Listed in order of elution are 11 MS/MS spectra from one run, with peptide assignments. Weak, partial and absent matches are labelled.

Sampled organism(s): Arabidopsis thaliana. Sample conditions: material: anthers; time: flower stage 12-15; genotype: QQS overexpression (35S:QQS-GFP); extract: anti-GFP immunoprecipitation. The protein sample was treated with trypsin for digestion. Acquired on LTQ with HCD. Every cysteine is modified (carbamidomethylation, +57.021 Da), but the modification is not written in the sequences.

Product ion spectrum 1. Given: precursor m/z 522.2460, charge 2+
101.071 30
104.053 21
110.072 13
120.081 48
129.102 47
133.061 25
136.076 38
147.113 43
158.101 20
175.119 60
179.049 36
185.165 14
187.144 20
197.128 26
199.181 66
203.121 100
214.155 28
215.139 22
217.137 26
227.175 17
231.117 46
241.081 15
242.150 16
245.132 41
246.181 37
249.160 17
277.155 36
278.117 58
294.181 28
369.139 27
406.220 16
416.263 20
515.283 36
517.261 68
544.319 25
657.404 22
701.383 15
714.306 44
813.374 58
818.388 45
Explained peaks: y1 +R (175.119), y6 (714.306), y7 +V (813.374), b2 +MV (231.117), a2 (203.121), imm. M (104.053), imm. Y (136.076)
Peptide: MVVSSDSYR (90%)
Precursor mass error: +2.0 ppm
Bonds covered: 3 of 8
Order not fixed by the main ion series: M1-V2, S4-Y8

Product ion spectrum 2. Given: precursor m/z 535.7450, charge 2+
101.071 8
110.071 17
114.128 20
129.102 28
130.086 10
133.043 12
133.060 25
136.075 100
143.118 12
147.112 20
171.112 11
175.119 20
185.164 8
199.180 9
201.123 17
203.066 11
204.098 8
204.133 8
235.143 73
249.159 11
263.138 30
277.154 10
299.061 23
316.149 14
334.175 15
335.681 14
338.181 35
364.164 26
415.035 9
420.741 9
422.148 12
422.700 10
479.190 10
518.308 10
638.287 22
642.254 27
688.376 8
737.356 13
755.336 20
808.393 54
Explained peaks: y1 +K (147.112), y2 +G (204.133), y3 +C (364.164), y4 +D (479.190), y5 +Y (642.254), y6 +I (755.336), b2 +SD (203.066), b3 +I (316.149), y1-18 (129.102), y1-17 (130.086), imm. C(cam) (133.043), imm. Y (136.075)
Peptide: SDIIYDCGK (99%)
Precursor mass error: +0.4 ppm
Bonds covered: 7 of 8
Order not fixed by the main ion series: S1-D2

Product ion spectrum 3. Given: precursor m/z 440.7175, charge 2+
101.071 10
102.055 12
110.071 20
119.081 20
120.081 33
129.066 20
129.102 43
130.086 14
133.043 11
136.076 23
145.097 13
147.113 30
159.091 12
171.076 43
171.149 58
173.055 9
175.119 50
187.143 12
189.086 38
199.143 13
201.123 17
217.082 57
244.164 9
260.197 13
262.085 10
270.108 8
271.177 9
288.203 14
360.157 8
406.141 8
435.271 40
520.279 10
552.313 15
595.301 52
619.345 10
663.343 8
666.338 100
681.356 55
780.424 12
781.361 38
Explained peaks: y1 +K (147.113), y2 +I (260.197), y4 +ME (520.279), y5 +V (619.345), b2 +TC (262.085), y1-18 (129.102), y1-17 (130.086), imm. E (102.055), imm. C(cam) (133.043)
Peptide: TCVMEIK (90%)
Precursor mass error: +1.2 ppm
Bonds covered: 4 of 6
Order not fixed by the main ion series: T1-C2, M4-E5

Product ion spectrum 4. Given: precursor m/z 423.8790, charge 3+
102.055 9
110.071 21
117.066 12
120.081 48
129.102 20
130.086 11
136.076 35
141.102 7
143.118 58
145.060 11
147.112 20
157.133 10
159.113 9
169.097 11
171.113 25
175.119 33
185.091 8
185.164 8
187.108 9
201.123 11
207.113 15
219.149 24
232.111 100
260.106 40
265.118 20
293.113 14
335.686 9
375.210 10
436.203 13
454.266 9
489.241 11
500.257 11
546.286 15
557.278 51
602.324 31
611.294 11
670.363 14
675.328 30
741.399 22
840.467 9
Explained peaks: y1 +K (147.112), y7^2+ (436.203), y1-18 (129.102), y1-17 (130.086), a2 (157.133), imm. E (102.055), imm. H (110.071)
Peptide: IADVHAWENSK (60%)
Likely interfering peptide: SGPSVVALGSTHR (3+), giving b2 (145.060), y1 (175.119), y4 (500.257), y5 (557.278), y6 (670.363), y7 (741.399), y8 (840.467)

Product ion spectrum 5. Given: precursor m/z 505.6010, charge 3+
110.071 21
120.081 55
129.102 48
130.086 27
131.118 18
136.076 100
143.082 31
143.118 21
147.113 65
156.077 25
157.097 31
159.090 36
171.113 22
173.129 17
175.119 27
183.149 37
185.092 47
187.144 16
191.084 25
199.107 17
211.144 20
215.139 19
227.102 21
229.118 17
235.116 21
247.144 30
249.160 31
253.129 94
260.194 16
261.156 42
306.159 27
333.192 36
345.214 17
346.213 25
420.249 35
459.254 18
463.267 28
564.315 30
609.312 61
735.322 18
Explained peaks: y1 +K (147.113), y4 +PNT (459.254), y10^2+ (609.312), b2 +SP (185.092), y1-18 (129.102), y1-17 (130.086), a2 (157.097), imm. F (120.081)
Peptide: SPLPEFQEKPNTK (90%)
Precursor mass error: +2.3 ppm
Bonds covered: 4 of 12
Order not fixed by the main ion series: S1-P2, P4-K9, P10-T12

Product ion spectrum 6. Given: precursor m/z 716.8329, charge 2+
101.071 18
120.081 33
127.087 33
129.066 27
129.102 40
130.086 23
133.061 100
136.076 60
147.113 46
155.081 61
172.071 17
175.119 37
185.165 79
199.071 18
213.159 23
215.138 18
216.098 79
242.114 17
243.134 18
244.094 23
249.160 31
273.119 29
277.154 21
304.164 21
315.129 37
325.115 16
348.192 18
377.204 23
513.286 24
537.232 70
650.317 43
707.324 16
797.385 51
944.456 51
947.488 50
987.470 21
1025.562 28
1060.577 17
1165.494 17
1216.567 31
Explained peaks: y1 +K (147.113), y10 (1165.494), b2 +GP (155.081), y1-18 (129.102), y1-17 (130.086), a2 (127.087)
Peptide: GPINGGDCDTWLK (90%)
Precursor mass error: +4.2 ppm
Bonds covered: 3 of 12
Order not fixed by the main ion series: G1-P2, N4-L12

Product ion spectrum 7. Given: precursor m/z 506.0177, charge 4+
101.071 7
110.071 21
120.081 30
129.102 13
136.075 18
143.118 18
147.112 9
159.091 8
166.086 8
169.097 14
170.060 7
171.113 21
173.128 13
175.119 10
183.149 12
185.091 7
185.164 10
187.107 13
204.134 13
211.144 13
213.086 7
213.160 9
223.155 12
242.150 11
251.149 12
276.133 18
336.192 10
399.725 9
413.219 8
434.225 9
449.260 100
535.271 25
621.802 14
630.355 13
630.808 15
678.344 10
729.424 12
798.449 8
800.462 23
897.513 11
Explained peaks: y1 +K (147.112), y2 +G (204.134), y4 +TE (434.225), y5 +T (535.271), b2 +HI (251.149), b11^2+ (630.808), y1-18 (129.102), y2-17 (187.107), b11-18^2+ (621.802), b12-18^2+ (678.344), a2 (223.155), imm. Q (101.071), imm. H (110.071), imm. F (120.081)
Peptide: HIQGVQFHPESIITTEGK (90%)
Precursor mass error: +1.9 ppm
Bonds covered: 6 of 17
Order not fixed by the main ion series: H1-I2, Q3-S11, T15-E16
Likely interfering peptide: IPAVQDLVR (2+), giving y1 (175.119), b2 (211.144), y5 (630.355), y6 (729.424), y7 (800.462), y8 (897.513)

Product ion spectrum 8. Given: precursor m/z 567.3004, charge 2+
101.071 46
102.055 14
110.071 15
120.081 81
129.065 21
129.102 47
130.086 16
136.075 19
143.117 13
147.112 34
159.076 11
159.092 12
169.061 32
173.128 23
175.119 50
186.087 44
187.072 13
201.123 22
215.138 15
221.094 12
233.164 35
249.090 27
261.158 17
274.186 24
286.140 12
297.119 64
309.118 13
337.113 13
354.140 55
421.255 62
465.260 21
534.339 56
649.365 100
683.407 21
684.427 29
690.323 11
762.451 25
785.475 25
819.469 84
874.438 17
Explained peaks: y1 +R (175.119), y2 +V (274.186), y3 +F (421.255), y4 +I (534.339), y5 +D (649.365), y6 +L (762.451), y7 +G (819.469), b2 +EG (187.072), y8-18^2+ (465.260), b2-18 (169.061), b3-18 (297.119), b4-18 (354.140), a1 (102.055), a2 (159.076), int. GQ (186.087), int. IF-28 (233.164), int. IF (261.158), int. GLD (286.140), imm. Q (101.071), imm. F (120.081)
Peptide: EGQGLDIFVR (99%)
Precursor mass error: -1.3 ppm
Bonds covered: 8 of 9
Order not fixed by the main ion series: E1-G2

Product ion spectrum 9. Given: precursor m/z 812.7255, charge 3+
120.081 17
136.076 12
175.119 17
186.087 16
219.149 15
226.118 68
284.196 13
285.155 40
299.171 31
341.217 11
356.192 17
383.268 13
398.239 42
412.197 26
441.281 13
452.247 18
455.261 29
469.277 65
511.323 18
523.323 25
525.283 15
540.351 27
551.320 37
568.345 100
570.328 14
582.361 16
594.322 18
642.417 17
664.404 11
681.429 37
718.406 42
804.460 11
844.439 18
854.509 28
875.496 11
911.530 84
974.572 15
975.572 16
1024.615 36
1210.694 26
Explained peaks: y6 (594.322), b2-18 (226.118), imm. Y (136.076)
Peptide: DKEWTPEELDQTAEAVGYGAVK (60%)

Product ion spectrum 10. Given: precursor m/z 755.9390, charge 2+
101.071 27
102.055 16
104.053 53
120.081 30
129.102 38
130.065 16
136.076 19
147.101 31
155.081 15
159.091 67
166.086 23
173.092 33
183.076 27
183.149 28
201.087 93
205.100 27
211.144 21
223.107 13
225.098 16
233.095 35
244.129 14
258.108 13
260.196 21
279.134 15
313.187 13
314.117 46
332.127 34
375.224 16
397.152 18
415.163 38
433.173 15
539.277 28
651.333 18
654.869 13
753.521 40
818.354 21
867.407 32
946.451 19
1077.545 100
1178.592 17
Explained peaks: y2 +LK (260.196), y7 (753.521), b3 +LAQ (313.187), y1-18 (129.102), y12-18^2+ (654.869), imm. Q (101.071), imm. E (102.055)
Peptide: LAQECGVPVLLALK (60%)
Likely interfering peptide: EAMTPLSEFEDKL (2+), giving b2 (201.087), b3 (332.127), y3 (375.224), b4 (433.173), y5 (651.333), y7 (867.407), y9 (1077.545), y10 (1178.592)

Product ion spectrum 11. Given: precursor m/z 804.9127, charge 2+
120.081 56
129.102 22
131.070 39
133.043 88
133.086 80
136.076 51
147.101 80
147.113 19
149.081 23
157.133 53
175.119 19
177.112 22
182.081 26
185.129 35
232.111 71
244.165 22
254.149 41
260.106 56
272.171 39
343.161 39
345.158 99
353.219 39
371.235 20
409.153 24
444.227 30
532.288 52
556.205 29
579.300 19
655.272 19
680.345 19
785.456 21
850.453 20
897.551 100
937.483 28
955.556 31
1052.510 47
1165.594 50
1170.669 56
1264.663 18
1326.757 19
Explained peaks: y1 +K (147.113), y5 (579.300), y6 +T (680.345), y8 +GL (850.453), y9 +S (937.483), y10 +D (1052.510), y11 +L (1165.594), y12 +V (1264.663), b2 +AI (185.129), b3 +C (345.158), b4 +V (444.227), y1-18 (129.102), a2 (157.133), imm. C(cam) (133.043)
Peptide: AICVLDSGLTGMLMK (99%)
Precursor mass error: +1.5 ppm
Bonds covered: 9 of 14
Order not fixed by the main ion series: A1-I2, G8-L9, G11-M14